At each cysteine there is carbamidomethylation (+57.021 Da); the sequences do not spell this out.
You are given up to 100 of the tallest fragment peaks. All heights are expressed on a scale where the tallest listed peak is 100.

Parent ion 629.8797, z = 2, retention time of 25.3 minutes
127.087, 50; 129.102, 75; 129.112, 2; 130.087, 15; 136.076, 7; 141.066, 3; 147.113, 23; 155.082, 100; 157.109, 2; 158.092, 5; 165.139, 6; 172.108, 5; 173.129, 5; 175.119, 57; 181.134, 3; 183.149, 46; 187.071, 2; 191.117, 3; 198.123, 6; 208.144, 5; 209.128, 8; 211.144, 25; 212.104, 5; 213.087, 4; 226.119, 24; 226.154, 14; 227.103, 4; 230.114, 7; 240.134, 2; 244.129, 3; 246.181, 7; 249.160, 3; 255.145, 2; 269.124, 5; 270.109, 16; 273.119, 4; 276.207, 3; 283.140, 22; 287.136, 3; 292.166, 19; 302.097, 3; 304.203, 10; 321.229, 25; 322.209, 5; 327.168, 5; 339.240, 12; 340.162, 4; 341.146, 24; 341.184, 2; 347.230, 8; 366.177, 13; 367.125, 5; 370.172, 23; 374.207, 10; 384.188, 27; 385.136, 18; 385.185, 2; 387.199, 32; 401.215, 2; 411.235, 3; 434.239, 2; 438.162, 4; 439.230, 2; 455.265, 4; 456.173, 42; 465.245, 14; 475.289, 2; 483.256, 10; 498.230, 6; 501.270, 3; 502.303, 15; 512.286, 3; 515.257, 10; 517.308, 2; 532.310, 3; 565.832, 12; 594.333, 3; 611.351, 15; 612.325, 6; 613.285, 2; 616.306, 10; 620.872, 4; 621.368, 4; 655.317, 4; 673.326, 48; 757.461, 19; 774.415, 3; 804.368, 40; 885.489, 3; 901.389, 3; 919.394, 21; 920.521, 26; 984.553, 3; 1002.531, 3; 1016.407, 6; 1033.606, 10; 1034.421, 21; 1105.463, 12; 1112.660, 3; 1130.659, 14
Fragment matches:
  147.11 y1 +K
  246.18 y2 +V
  347.23 y3 +T
  475.29 y4 +Q
  532.31 y5 +G
  757.46 y7 +KP
  920.52 y8 +Y
  1033.61 y9 +I
  517.31 y9²⁺
  1130.66 y10 +P
  565.83 y10²⁺
  226.15 b2 +KP
  339.24 b3 +I
  502.30 b4 +Y
  129.10 y1-H2O
  130.09 y1-NH3
  611.35 y6-H2O
  208.14 b2-H2O
  209.13 b2-NH3
  321.23 b3-H2O
  322.21 b3-NH3
  620.87 parent-H2O²⁺
  621.37 parent-NH3²⁺
  269.12 int GQT-H2O
  283.14 int PGQ
  287.14 int GQT
  374.21 int PIY
  384.19 int PGQT
  411.24 int KPGQ
  483.26 int PGQTV
  136.08 immonium Y
Top candidate: KPIYKPGQTVK - near certain
Theoretical neutral mass: 1257.7445 Da; Mass error: +0.3 ppm; Cleavage: one end was not made by the enzyme

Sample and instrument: Proteolysis was carried out with trypsin. Spectra were recorded on Q Exactive using HCD fragmentation.